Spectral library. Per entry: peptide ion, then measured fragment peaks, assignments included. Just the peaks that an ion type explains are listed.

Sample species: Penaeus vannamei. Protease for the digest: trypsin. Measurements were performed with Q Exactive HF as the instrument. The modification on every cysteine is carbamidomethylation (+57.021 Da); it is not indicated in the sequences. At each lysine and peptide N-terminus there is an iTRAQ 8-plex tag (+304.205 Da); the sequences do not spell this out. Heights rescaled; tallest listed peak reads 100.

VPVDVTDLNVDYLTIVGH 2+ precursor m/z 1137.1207
110.07 12 = imm H,
136.08 7 = imm Y,
156.08 31 = y1,
169.13 3 = int PV-CO,
187.14 2 = int LT-CO,
195.09 5 = y2-H2O,
197.13 3 = int PV,
213.10 28 = y2,
215.14 3 = int LT,
279.10 2 = int DY,
305.21 18 = intact tag,
312.16 18 = y3,
329.14 3 = int NVD,
376.28 16 = a1,
404.28 100 = b1,
411.22 4 = int PVDV,
425.25 5 = y4,
512.27 3 = int PVDVT,
526.30 7 = y5,
600.40 3 = b3,
627.30 7 = int PVDVTD,
639.38 2 = y6,
715.43 6 = b4,
802.45 3 = y7,
814.50 5 = b5,
915.55 2 = b6,
917.47 3 = y8,
1030.57 7 = b7,
1143.66 3 = b8,
1257.70 3 = b9,
1471.79 3 = b11,
1869.97 2 = y17
Posterior probability: 0.99